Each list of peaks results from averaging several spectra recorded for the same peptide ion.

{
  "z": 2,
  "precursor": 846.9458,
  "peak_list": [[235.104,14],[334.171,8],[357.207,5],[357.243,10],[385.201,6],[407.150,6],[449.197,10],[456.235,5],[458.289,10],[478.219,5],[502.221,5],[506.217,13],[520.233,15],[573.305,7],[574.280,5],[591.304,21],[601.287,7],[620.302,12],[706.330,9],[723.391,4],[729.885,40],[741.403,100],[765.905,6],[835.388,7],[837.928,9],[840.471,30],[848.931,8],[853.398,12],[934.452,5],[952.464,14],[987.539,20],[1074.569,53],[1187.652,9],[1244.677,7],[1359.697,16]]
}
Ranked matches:
  YAVN[Deamidated]GISFVPADTPLK (prob. 99%)
Modified residues: deamidation on N4
Theoretical neutral mass: 1691.8770 Da
Share of listed intensity explained: 81%
Annotation:
m/z 357.243: y3
m/z 458.289: y4
m/z 741.403: y7
m/z 840.471: y8
m/z 987.539: y9
m/z 1074.569: y10
m/z 1187.652: y11
m/z 1244.677: y12
m/z 1359.697: y13
m/z 729.885: y14++
m/z 235.104: b2
m/z 334.171: b3
m/z 449.197: b4
m/z 506.217: b5
m/z 706.330: b7
m/z 853.398: b8
m/z 952.464: b9
m/z 723.391: y7-H2O
m/z 601.287: b6-H2O
m/z 835.388: b8-H2O
m/z 934.452: b9-H2O
m/z 478.219: a5
m/z 837.928: parent-H2O++
m/z 385.201: internal VN[Deamidated]GI

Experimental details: Species: Zea mays. Which fragmentation method? CID.